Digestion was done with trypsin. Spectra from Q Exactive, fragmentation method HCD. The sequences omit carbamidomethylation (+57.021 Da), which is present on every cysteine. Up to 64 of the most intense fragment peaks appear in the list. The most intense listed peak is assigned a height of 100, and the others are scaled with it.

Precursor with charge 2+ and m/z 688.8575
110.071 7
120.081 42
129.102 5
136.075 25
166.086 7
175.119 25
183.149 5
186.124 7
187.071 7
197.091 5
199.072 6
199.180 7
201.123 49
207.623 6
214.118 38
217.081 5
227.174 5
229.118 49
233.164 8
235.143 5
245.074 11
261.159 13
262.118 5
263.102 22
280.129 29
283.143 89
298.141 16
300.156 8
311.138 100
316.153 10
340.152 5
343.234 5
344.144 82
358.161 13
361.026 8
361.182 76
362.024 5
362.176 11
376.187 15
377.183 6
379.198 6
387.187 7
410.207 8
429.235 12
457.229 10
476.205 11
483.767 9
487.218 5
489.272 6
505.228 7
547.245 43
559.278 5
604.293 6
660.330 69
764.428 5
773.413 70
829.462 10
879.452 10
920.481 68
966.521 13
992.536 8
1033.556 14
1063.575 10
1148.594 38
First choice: VEDLFILADGER
Confidence: high, 99%
Mods: none
Molecular formula: C61H97N15O21
Calculated monoisotopic mass: 1375.6983 Da
Precursor mass error: +1.5 ppm
Intensity explained: 60%
Bonds covered: 9 of 11
Measured neutral mass: 1375.700 Da
Peak assignments: 175.119 y_1; 361.182 y_3; 476.205 y_4; 547.245 y_5; 660.330 y_6; 773.413 y_7; 920.481 y_8; 1033.556 y_9; 1148.594 y_10; 229.118 b_2; 344.144 b_3; 457.229 b_4; 604.293 b_5; 201.123 a_2; 316.153 a_3; 429.235 a_4; 187.071 internal AD; 199.180 internal IL-CO; 227.174 internal IL; 233.164 internal LF-CO; 261.159 internal LF; 300.156 internal LAD; 340.152 internal EDL-H2O; 358.161 internal EDL; 376.187 internal DLF; 489.272 internal DLFI; 505.228 internal EDLF; 120.081 imm F